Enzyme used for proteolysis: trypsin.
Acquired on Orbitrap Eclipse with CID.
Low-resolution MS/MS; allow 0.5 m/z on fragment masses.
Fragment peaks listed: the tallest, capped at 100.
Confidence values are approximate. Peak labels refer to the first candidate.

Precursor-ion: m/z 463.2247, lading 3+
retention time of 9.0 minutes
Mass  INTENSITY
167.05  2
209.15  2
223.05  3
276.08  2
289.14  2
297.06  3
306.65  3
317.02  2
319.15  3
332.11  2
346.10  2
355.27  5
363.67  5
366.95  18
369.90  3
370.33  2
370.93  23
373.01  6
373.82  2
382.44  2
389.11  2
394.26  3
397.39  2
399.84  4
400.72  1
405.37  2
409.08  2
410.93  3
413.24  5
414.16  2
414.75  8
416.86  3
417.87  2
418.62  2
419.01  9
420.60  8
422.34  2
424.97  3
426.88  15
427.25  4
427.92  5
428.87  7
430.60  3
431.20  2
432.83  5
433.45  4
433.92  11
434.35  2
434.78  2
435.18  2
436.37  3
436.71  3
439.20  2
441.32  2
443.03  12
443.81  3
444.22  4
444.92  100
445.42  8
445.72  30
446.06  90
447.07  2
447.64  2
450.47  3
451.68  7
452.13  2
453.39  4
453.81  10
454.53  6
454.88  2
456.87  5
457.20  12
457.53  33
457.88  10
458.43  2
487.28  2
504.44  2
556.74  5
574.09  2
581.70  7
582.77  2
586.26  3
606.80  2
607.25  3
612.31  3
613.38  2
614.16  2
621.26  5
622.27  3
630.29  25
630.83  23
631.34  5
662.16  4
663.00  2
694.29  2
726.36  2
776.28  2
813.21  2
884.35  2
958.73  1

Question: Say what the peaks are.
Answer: 276.08 y2+ | 413.24 y3+ | 726.36 y6+ | 363.67 y6++ | 443.03 y8++ | 630.29 y11++ | 420.60 y11+++ | 433.92 y8-H2O++ | 457.53 prec-H2O+++

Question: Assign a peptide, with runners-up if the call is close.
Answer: KPYDSANAQHEK
Confidence in the match: 0.99

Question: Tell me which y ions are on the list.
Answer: y2, y3, y6, y8 and y11.

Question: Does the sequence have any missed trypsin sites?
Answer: Missed sites: 0.

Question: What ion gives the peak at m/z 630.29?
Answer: You are looking at y11++ at m/z 630.29, which corresponds to the last 11 residues (PYDSANAQHEK), charge 2+.